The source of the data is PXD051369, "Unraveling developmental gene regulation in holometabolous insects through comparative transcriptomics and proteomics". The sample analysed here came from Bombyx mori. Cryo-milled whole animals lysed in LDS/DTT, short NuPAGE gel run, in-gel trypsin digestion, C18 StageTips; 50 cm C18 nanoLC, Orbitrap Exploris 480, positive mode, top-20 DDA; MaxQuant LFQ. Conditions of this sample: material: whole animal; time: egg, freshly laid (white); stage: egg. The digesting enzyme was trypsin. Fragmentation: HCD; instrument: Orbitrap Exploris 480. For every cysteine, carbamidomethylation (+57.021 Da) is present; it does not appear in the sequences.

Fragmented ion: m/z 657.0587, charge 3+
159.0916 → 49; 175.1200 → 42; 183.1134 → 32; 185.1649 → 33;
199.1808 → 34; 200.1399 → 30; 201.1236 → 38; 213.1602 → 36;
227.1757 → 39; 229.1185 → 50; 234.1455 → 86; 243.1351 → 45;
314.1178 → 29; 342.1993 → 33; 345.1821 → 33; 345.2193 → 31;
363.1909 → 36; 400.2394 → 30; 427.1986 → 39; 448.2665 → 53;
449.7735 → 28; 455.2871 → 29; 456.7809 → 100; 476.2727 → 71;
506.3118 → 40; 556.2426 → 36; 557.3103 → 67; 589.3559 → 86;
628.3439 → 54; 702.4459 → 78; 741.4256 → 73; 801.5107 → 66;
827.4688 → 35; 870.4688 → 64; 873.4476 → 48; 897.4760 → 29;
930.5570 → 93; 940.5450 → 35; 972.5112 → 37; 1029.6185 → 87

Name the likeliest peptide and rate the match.
KLDDKNLLVEVLLLESK
Certainty: 0.99

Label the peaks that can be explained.
LV-CO internal at 185.1649, LL-CO internal at 199.1808, LD-CO internal at 201.1236, LV internal at 213.1602, LL internal at 227.1757, LD internal at 229.1185, y2 at 234.1455, LE internal at 243.1351, y3-H2O at 345.1821, y3 at 363.1909, LLVE internal at 455.2871, y8-H2O 2+ at 456.7809, y4 at 476.2727, y9-H2O 2+ at 506.3118, y5 at 589.3559, y6 at 702.4459, y7 at 801.5107, b7 at 827.4688, y8 at 930.5570, b8 at 940.5450, y9 at 1029.6185